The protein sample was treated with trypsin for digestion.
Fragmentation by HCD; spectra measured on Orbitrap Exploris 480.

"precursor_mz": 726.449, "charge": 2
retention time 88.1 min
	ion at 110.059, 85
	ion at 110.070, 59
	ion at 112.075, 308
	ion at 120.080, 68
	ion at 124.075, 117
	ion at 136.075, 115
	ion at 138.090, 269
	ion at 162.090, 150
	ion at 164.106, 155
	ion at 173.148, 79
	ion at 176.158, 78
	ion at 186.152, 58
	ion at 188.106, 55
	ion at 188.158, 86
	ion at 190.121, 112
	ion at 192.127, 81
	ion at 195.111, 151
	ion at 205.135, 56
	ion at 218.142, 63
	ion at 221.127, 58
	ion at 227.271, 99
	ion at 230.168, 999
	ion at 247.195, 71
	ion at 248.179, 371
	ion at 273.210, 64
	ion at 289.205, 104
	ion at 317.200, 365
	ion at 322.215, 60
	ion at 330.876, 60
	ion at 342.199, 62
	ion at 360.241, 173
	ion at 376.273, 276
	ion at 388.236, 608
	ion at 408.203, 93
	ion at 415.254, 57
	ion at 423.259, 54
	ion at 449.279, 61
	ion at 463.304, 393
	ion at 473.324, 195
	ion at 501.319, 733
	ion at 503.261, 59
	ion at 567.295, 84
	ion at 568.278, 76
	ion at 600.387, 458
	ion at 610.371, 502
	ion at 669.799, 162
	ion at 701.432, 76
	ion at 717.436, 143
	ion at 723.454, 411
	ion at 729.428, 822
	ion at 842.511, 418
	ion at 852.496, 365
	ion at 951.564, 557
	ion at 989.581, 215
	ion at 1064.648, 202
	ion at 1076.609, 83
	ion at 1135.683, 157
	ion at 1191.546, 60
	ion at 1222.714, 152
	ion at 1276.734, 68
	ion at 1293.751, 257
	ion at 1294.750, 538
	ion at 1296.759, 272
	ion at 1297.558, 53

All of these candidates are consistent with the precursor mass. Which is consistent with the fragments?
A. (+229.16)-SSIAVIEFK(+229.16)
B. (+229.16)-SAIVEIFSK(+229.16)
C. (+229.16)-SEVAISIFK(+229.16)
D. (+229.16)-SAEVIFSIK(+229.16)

Answer B: (+229.16)-SAIVEIFSK(+229.16).

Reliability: 0.99
What each peak is:
376.27,y1
463.30,y2
610.37,y3
723.45,y4
852.50,y5
951.56,y6
1064.65,y7
1135.68,y8
317.20,b1
388.24,b2
501.32,b3
600.39,b4
729.43,b5
842.51,b6
989.58,b7
1076.61,b8
289.21,a1
360.24,a2
473.32,a3
701.43,a5
717.44,p-H2O++
342.20,internal-IVE
120.08,imm(F)
230.17,whole tag